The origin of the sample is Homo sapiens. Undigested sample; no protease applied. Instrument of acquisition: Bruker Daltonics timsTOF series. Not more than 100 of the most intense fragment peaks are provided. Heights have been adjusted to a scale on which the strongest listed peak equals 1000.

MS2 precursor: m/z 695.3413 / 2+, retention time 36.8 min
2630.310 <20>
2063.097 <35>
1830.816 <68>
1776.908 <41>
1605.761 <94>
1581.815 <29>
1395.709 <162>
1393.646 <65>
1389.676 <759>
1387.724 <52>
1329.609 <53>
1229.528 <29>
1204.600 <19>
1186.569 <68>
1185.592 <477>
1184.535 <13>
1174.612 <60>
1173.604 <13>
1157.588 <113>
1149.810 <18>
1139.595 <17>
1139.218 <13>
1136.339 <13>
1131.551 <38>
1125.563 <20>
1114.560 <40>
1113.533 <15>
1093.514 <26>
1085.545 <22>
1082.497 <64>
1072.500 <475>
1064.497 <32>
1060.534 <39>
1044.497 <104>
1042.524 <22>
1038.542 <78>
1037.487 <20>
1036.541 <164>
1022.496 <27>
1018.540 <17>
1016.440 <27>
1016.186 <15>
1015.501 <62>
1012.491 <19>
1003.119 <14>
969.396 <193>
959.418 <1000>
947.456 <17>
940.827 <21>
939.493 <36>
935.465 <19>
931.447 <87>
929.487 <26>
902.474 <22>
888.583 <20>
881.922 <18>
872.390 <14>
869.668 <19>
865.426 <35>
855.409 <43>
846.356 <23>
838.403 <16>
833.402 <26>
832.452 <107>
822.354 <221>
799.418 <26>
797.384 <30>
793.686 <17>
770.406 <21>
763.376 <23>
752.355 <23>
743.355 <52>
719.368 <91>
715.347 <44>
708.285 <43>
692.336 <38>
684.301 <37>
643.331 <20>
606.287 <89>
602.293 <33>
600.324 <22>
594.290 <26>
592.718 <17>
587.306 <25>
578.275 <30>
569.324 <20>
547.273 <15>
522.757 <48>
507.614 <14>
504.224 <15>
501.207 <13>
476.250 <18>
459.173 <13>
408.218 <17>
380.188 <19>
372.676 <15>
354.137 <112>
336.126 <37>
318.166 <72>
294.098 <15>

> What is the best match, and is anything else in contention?
SEHPELEHIIW
Est. probability: 99%

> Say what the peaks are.
b8 at 959.42, prec at 1389.68, b10 at 1185.59, b9 at 1072.50, b7 at 822.35, y8 at 1036.54, a10 at 1157.59, b3 at 354.14, a9 at 1044.50, PELEHI internal at 719.37, PELEH internal at 606.29, b3-H2O at 336.13, y7 at 939.49, y9²⁺ at 587.31, LEH internal at 380.19, y8-H2O at 1018.54, y9 at 1173.60

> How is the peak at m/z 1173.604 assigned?
The peak at m/z 1173.604 is the ion y9, which here means the last 9 residues (HPELEHIIW), charge 1+.

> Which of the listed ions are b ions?
b3, b7, b8, b9 and b10.